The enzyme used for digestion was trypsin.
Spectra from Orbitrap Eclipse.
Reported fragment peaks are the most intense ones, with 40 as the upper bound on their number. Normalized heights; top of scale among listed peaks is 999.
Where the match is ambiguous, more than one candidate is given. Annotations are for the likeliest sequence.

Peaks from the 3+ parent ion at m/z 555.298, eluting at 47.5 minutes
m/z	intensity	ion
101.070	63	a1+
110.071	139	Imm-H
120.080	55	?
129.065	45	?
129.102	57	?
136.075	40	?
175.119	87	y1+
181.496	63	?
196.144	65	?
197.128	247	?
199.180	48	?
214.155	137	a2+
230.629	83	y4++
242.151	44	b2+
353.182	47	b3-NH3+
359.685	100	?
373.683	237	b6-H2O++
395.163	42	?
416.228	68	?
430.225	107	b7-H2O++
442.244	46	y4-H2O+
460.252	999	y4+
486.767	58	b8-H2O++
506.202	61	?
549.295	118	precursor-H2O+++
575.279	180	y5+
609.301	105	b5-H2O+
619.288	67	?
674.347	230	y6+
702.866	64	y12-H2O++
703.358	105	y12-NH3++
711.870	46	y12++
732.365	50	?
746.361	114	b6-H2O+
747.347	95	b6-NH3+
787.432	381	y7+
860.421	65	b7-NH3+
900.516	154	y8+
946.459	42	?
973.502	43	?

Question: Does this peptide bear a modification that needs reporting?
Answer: The answer is no.

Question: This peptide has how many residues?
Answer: Length: 14 residues.

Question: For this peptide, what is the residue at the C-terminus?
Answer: Arginine (R)

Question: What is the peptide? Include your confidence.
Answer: QIQEQHLLVDPTSR, firm, 99%